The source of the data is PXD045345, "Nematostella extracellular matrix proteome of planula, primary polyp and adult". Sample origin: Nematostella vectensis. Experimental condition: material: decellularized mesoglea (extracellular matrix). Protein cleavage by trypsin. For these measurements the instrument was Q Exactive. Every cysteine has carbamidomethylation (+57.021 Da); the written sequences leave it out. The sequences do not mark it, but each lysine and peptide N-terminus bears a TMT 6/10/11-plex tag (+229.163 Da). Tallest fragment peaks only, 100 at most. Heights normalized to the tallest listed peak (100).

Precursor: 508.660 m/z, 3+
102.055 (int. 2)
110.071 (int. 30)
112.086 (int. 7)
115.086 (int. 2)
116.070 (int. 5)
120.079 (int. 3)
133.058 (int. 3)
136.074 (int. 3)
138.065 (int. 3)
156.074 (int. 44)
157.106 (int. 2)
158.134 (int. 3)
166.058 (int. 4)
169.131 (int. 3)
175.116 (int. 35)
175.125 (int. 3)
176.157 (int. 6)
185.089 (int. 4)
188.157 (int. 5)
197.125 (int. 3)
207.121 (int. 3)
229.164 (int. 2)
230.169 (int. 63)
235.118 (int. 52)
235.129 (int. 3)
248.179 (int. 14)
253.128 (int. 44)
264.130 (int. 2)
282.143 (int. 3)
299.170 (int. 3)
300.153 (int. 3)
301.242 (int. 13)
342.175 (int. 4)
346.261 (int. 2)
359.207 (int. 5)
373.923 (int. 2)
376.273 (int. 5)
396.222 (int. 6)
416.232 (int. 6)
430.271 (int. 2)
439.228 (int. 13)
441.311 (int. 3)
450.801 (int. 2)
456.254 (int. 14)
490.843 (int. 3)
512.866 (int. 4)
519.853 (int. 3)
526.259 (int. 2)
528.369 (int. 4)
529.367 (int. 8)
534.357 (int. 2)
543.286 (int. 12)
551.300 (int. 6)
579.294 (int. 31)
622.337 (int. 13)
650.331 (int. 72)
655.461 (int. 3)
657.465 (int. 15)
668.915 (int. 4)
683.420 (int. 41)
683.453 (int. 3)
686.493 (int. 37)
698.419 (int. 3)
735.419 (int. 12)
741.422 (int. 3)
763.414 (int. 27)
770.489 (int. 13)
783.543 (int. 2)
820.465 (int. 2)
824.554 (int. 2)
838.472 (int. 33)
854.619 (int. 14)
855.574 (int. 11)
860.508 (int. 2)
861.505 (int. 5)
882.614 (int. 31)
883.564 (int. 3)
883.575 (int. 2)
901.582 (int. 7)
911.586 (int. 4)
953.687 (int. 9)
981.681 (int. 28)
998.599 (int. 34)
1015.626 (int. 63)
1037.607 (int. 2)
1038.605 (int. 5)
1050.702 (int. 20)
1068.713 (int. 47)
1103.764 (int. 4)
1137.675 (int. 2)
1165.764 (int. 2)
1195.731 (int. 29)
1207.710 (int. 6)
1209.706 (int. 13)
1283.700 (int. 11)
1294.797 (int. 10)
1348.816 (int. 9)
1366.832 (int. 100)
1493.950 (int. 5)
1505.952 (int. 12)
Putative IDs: {"VKPVVSPPSR": 0.99}
Molecular formula: C64[13C]8H124N16[15N]2O17; Intensity explained: 33%; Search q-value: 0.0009; Species: Nematostella vectensis; Order taken from the database: P8-S9
Interpreted peaks:
- 112.086: immonium R-NH3
- 157.106: y1-H2O
- 175.116: y1
- 230.169: cleaved tag
- 264.130: int. SPP-H2O
- 282.143: int. SPP
- 301.242: a1
- 342.175: y3-NH3
- 439.228: y4-NH3
- 456.254: y4
- 526.259: y5-NH3
- 543.286: y5
- 686.493: b2
- 741.422: y7
- 783.543: b3
- 820.465: y8-H2O
- 838.472: y8
- 854.619: a4
- 882.614: b4
- 953.687: a5
- 981.681: b5
- 1050.702: b6-H2O
- 1068.713: b6
- 1165.764: b7
- 1195.731: y9